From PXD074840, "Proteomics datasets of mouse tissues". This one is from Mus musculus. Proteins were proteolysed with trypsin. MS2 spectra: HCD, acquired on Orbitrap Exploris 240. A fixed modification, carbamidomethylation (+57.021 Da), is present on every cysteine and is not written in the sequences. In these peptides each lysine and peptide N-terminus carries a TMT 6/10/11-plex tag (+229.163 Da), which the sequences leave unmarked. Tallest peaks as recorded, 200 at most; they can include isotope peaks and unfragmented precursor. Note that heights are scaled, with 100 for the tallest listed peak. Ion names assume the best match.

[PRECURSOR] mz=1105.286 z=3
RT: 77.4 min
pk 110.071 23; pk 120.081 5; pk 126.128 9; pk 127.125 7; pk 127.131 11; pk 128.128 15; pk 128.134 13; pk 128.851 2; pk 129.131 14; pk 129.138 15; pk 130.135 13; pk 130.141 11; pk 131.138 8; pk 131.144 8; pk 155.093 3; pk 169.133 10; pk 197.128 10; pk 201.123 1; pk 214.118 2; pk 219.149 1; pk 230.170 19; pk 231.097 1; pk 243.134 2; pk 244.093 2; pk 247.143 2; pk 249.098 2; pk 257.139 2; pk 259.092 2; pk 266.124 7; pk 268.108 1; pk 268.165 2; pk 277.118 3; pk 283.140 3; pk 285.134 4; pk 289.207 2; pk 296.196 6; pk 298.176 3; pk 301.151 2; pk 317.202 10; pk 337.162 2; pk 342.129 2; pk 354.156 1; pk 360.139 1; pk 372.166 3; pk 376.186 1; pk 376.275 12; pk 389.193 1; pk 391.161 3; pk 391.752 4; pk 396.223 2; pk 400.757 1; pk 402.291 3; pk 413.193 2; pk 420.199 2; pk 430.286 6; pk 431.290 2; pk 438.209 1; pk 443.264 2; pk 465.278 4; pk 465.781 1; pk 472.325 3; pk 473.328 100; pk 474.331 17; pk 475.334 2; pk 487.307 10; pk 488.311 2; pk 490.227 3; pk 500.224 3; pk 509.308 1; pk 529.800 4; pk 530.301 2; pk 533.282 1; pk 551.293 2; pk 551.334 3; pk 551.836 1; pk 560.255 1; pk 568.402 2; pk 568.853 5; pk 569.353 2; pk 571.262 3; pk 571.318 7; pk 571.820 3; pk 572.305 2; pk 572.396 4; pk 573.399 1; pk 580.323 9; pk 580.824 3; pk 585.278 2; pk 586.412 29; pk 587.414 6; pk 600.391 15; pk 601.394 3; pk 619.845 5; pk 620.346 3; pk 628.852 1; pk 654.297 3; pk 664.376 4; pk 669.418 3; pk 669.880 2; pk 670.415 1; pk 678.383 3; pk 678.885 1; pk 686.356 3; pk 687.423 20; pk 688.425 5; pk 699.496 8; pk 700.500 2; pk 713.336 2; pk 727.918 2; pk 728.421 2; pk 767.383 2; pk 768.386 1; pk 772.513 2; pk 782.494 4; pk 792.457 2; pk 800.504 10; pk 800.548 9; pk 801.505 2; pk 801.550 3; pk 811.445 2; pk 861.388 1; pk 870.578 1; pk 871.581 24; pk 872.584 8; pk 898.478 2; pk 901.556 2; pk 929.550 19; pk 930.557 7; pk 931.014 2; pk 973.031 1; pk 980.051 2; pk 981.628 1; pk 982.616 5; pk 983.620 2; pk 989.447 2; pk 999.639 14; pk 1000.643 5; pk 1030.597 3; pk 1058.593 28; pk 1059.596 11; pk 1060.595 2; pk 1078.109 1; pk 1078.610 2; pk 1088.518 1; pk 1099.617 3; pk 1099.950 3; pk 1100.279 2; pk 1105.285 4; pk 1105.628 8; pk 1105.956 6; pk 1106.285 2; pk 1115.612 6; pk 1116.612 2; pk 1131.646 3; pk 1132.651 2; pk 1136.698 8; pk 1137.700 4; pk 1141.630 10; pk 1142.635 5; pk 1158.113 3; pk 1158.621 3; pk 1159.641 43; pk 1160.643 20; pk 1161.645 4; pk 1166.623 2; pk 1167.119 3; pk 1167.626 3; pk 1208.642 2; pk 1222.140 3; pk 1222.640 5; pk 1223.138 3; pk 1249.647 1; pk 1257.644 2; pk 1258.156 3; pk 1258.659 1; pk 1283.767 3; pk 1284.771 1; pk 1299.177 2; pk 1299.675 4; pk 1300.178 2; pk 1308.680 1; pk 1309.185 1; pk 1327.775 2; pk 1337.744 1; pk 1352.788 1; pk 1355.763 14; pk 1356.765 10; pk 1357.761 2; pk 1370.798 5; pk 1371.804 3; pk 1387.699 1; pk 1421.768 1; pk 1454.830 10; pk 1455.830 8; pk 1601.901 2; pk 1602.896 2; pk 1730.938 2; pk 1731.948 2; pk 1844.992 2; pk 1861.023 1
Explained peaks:
mz,ion
376.275,y1
473.328,y2
586.412,y3
699.496,y4
800.548,y5
871.581,y6
999.639,y7
1136.698,y8
568.853,y8^2
1283.767,y9
1370.798,y10
792.457,y12^2
980.051,y15^2
1078.109,y17^2
317.202,b1
430.286,b2
487.307,b3
600.391,b4
687.423,b5
800.504,b6
929.550,b7
1058.593,b8
1159.641,b9
1355.763,b11
1454.830,b12
1601.901,b13
1730.938,b14
1844.992,b15
1158.113,b19^2
1222.140,b20^2
568.402,y3-H2O
981.628,y7-H2O
982.616,y7-NH3
1352.788,y10-H2O
669.418,b5-H2O
782.494,b6-H2O
1141.630,b9-H2O
1337.744,b11-H2O
1299.177,b22-H2O^2
1299.675,b22-NH3^2
289.207,a1
402.291,a2
572.396,a4
772.513,a6
901.556,a7
1030.597,a8
1131.646,a9
1327.775,a11
1099.617,parent-NH3^3
1105.285,parent^3
169.133,int(PV-CO)
197.128,int(PV)
201.123,int(LS)
214.118,int(NV)
219.149,int(VF-CO)
231.097,int(ET)
243.134,int(LE)
244.093,int(EN)
247.143,int(VF)
257.139,int(FH-CO)
259.092,int(EE)
266.124,int(HQ)
277.118,int(FE)
283.140,int(NVS-H2O)
285.134,int(FH)
296.196,int(PVV)
298.176,int(TPV)
301.151,int(NVS)
337.162,int(HQA)
342.129,int(EET-H2O)
354.156,int(SFH-H2O)
360.139,int(EET)
372.166,int(SFH)
376.186,int(VFE)
391.161,int(FEN)
413.193,int(FHQ)
438.209,int(HQAT)
443.264,int(PVVF)
490.227,int(VFEN)
500.224,int(SFHQ)
572.305,int(PVVFE)
110.071,imm H
120.081,imm F
230.170,intact tag
126.128,reporter
127.125,reporter
127.131,reporter
128.128,reporter
128.134,reporter
129.131,reporter
129.138,reporter
130.135,reporter
130.141,reporter
131.138,reporter
131.144,reporter
431.290,b2 isotope
474.331,y2 isotope
475.334,y2 2nd isotope
488.311,b3 isotope
569.353,y8^2 isotope
573.399,a4 isotope
587.414,y3 isotope
601.394,b4 isotope
670.415,b5-H2O isotope
688.425,b5 isotope
700.500,y4 isotope
801.505,b6 isotope
801.550,y5 isotope
872.584,y6 isotope
930.557,b7 isotope
983.620,y7-NH3 isotope
1000.643,y7 isotope
1059.596,b8 isotope
1060.595,b8 2nd isotope
1078.610,y17^2 isotope
1099.950,parent-NH3^3 isotope
1100.279,parent-NH3^3 2nd isotope
1105.628,parent^3 isotope
1105.956,parent^3 2nd isotope
1106.285,parent^3 3rd isotope
1132.651,a9 isotope
1137.700,y8 isotope
1142.635,b9-H2O isotope
1158.621,b19^2 isotope
1160.643,b9 isotope
1161.645,b9 2nd isotope
1222.640,b20^2 isotope
1223.138,b20^2 2nd isotope
1284.771,y9 isotope
1300.178,b22-NH3^2 isotope
1356.765,b11 isotope
1357.761,b11 2nd isotope
1371.804,y10 isotope
1455.830,b12 isotope
1602.896,b13 isotope
1731.948,b14 isotope
Peptide call: SLGLSLEETPVVFENVSFHQATILPK
Match probability: 99%
Monoisotopic mass: 3312.8375 Da
Share of listed intensity explained: 86%
Backbone bonds with an ion: 24 of 25
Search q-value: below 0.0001
Protein: Fatty acid synthase (Fasn, P19096)
Neutral mass: 3312.836 Da
Residues whose order the peaks leave open: P10-V11